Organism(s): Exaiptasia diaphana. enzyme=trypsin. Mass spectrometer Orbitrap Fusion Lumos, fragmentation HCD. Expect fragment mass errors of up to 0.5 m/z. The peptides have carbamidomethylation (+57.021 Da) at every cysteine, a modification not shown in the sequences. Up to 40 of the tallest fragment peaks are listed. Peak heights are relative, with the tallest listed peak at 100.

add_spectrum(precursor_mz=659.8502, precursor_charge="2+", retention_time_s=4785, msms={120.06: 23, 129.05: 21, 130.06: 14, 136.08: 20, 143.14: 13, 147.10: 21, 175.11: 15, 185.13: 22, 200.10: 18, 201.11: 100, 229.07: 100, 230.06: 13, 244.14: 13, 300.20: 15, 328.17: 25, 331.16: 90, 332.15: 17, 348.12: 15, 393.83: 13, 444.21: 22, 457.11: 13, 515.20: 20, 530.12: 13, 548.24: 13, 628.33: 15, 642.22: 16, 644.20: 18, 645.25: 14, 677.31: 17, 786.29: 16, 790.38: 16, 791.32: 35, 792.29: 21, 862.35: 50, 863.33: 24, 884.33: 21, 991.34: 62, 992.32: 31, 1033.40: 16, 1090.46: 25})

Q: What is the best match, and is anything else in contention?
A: DLVEAFEALPSK
Estimated probability: 0.99
Not ruled out: none close

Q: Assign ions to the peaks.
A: {"120.06": "imm(F)", "129.05": "y1-H2O+", "147.10": "y1+", "201.11": "a2+", "229.07": "b2+", "300.20": "a3+", "328.17": "b3+", "331.16": "y3+", "444.21": "y4+", "457.11": "b4+", "515.20": "y5+", "644.20": "y6+", "786.29": "b7-H2O+", "791.32": "y7+", "792.29": "y7+ 13C", "862.35": "y8+", "863.33": "y8+ 13C", "991.34": "y9+", "992.32": "y9+ 13C", "1090.46": "y10+"}

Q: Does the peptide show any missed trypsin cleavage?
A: None.

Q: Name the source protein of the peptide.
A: MACPF domain-containing protein (A0A913YHK5), residues 195 to 206 (not unique: other genes encoding it, 1).

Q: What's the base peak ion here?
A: m/z 229.07: b2+, the first 2 residues (DL), charge 1+.